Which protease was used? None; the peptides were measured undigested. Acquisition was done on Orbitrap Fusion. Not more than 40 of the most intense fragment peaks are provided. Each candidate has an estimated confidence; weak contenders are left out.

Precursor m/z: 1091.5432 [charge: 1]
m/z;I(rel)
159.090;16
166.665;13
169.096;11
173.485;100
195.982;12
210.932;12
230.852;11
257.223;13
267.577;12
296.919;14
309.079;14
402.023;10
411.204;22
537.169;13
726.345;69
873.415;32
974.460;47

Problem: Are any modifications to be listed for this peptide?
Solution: Yes. The peptide carries the following: cyclisation to pyroglutamate on the N-terminus.

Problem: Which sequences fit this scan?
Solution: (-17.03)-QIWSEVFTV (prob. 95%)

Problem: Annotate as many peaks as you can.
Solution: 159.090 immonium W | 411.204 b3+ | 726.345 b6+ | 873.415 b7+ | 974.460 b8+

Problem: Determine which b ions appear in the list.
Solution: b3, b6, b7 and b8.

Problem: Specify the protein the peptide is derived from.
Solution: Atlastin-3 (ATL3, Q6DD88), residues 120 to 128.